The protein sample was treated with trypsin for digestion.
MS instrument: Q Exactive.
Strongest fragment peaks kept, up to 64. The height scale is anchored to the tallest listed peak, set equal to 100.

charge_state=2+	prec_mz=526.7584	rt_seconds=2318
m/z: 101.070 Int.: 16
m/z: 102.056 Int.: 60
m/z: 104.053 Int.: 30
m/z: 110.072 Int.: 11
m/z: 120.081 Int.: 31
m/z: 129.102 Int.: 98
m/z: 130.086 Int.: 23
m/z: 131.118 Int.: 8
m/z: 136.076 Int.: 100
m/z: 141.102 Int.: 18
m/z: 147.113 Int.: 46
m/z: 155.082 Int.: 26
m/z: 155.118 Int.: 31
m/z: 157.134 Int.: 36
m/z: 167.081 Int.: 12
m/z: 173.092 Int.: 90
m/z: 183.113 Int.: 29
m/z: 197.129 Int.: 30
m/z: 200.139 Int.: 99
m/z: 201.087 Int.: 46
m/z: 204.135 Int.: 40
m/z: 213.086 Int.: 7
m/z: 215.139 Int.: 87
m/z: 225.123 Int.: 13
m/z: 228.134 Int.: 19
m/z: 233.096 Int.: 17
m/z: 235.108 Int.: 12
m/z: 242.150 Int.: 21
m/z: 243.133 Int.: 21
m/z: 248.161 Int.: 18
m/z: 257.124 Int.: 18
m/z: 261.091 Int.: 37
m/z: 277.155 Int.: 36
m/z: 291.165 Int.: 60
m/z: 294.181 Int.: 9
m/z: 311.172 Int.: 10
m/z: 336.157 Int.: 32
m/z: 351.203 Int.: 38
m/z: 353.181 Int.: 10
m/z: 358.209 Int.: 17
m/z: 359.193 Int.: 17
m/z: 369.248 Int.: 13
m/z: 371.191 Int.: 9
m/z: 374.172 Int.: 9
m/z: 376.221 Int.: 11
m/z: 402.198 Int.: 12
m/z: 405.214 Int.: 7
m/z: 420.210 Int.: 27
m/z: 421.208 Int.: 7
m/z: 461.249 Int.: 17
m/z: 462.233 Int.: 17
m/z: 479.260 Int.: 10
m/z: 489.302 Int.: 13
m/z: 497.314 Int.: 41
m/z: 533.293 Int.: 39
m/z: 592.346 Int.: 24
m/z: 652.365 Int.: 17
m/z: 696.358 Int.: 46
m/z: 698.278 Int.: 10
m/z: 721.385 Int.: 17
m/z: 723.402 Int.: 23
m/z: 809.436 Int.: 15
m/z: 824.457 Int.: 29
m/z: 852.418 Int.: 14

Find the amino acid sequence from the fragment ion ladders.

With a charge of 2+, the precursor at m/z 526.7584 amounts to 1051.502 Da as a neutral molecule.

With water plus a proton (19.018) as the starting point, the y ladder from the C-terminus reads:
y1 147.113: +128.095 = K
y2 204.135: +57.022 = G
y3 351.203: +147.068 = F
y4 479.260: +128.057 = Q
y5 592.346: +113.086 = L/I
y6 721.385: +129.039 = E
y7 852.418: +131.033 = M
Intact peptide (MH+) less the final y ion: 200.09 = a gap that may be A + E (this step gives no order)

Putting the steps together: [200.09 Da]MELQFGK. This is not a full sequence. Mass does not tell L from I, so L stands for either.

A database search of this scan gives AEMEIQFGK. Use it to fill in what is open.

- AE: calculated 200.080, observed 200.09
Calculated mass 1051.501 Da; observed 1051.502 Da.

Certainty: 0.99
Assignments:
| m/z | ion |
|---|---|
| 101.070 | immonium Q |
| 102.056 | immonium E |
| 104.053 | immonium M |
| 120.081 | immonium F |
| 129.102 | y1-H2O |
| 130.086 | y1-NH3 |
| 147.113 | y1 |
| 173.092 | a2 |
| 201.087 | b2 |
| 204.135 | y2 |
| 351.203 | y3 |
| 353.181 | internal EIQ-H2O |
| 371.191 | internal EIQ |
| 374.172 | internal MEI |
| 461.249 | y4-H2O |
| 462.233 | y4-NH3 |
| 479.260 | y4 |
| 592.346 | y5 |
| 721.385 | y6 |
| 852.418 | y7 |